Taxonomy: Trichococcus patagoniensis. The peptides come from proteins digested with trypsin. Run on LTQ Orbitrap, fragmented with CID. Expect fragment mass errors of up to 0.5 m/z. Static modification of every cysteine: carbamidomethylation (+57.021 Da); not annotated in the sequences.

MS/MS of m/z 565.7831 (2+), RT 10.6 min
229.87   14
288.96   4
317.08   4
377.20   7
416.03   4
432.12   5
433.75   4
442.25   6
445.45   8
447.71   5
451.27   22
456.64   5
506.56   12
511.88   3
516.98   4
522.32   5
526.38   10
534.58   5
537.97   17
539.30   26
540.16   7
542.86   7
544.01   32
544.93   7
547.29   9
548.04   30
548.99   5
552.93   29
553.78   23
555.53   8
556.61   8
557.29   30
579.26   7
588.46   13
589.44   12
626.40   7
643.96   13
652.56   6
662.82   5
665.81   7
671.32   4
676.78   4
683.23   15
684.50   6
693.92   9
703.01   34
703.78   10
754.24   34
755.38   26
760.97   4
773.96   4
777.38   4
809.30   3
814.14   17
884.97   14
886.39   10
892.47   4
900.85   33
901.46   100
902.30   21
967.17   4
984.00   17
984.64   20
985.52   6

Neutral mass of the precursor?
A neutral mass of 1129.552 Da follows from (m/z − 1.00728) × 2.

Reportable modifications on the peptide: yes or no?
Modifications to report: none.

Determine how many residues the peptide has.
Number of residues: 10.

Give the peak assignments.
229.87: b2
317.08: y3
377.20: b3
432.12: y4
451.27: y8++
544.01: b5-H2O
683.23: y6
754.24: y7
814.14: b7
901.46: y8
902.30: y8 iso1
967.17: b9-NH3

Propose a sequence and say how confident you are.
TQFANHDAVK
Chance of being right: 0.99
Other candidates: none

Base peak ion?
Peak m/z 901.46 -> y8: the last 8 residues (FANHDAVK), charge 1+.

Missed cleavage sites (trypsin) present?
No missed cleavages.

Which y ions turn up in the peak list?
y3, y4, y6, y7 and y8.